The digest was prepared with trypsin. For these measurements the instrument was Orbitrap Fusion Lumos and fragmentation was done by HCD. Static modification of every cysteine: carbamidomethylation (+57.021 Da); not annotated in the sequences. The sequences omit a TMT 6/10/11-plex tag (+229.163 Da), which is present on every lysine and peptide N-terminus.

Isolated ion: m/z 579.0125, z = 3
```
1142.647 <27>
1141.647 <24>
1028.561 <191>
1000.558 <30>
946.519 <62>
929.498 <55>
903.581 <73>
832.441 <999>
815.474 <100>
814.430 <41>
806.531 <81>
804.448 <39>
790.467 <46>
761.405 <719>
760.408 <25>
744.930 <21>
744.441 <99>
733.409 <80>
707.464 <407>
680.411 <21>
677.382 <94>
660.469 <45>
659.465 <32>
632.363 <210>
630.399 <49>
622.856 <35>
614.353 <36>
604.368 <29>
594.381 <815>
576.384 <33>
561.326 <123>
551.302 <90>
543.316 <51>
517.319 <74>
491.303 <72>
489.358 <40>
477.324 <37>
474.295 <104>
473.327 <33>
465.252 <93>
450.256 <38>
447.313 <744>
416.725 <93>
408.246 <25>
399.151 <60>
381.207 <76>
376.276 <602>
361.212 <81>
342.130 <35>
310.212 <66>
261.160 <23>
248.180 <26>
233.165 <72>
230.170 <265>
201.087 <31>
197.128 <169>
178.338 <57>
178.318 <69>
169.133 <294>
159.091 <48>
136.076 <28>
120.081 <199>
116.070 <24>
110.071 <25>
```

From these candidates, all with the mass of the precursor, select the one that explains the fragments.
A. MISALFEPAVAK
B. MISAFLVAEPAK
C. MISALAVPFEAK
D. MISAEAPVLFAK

Choice D (MISAEAPVLFAK). Counting the matched b and y ions gives 6 for A, 7 for B, 6 for C and 15 for D.

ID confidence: firm
Matched peaks: 120.081 [imm F], 169.133 [int. PV-CO], 197.128 [int. PV], 201.087 [int. AE], 230.170 [tag ion], 233.165 [int. LF-CO], 261.160 [int. LF], 310.212 [int. PVL], 361.212 [b1+], 376.276 [y1+], 447.313 [y2+], 474.295 [b2+], 543.316 [b3-H2O+], 561.326 [b3+], 594.381 [y3+], 604.368 [a4+], 614.353 [b4-H2O+], 622.856 [y10-NH3++], 632.363 [b4+], 707.464 [y4+], 733.409 [a5+], 761.405 [b5+], 804.448 [a6+], 806.531 [y5+], 814.430 [b6-H2O+], 832.441 [b6+], 903.581 [y6+], 929.498 [b7+], 1028.561 [b8+], 1141.647 [b9+], 1142.647 [b9+ iso1]